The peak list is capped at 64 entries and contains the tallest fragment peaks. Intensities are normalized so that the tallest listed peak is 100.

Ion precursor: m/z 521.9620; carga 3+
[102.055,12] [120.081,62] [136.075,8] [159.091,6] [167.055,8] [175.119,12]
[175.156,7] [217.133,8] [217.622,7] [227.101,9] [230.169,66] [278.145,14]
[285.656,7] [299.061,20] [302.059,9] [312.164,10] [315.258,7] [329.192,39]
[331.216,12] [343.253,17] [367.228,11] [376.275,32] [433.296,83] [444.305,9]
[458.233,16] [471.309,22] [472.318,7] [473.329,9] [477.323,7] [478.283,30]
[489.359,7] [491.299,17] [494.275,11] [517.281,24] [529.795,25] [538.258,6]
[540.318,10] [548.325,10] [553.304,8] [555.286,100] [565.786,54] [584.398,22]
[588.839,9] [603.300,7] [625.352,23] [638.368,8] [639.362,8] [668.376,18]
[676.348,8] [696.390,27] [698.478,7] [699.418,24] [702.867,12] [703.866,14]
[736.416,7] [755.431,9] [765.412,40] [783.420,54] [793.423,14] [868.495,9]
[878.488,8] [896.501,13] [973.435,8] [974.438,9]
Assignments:
- 175.119: y1 +R
- 329.192: y3 +GP
- 458.233: y4 +E
- 555.286: y5 +P
- 278.145: y5^2
- 668.376: y6 +L
- 868.495: y8 +SL
- 331.216: b1 +[+229.1629]-T
- 478.283: b2 +F
- 625.352: b3 +F
- 696.390: b4 +A
- 783.420: b5 +S
- 896.501: b6 +L
- 312.164: y3-NH3
- 538.258: y5-NH3
- 765.412: b5-H2O
- 878.488: b6-H2O
- 755.431: a5
- 227.101: int(PE)
- 102.055: imm(E)
- 120.081: imm(F)
- 230.169: whole tag
Possible sequences:
1. [+229.1629]-TFFASLLPEGPR (confident)
PTMs: a TMT 6/10/11-plex tag on the N-terminus
Molecular formula: C71[13C]4H115N16[15N]O19
Calculated monoisotopic mass: 1562.8660 Da
Precursor mass error: -1.1 ppm
Share of listed intensity explained: 49%
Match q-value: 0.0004
Species: Gallus gallus

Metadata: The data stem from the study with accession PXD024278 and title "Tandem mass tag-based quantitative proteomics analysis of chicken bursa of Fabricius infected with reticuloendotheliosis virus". Origin (species): Gallus gallus. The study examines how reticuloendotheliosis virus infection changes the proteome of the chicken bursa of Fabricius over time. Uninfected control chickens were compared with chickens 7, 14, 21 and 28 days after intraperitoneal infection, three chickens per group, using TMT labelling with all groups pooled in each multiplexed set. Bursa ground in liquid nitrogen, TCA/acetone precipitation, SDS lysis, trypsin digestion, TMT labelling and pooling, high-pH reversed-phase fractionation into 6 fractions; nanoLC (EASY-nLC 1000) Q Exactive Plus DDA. Experimental condition: strain: specific-pathogen-free chicken; material: bursa of Fabricius; fraction: 5. Digestion was done with trypsin. Run on Q Exactive Plus, fragmented with HCD.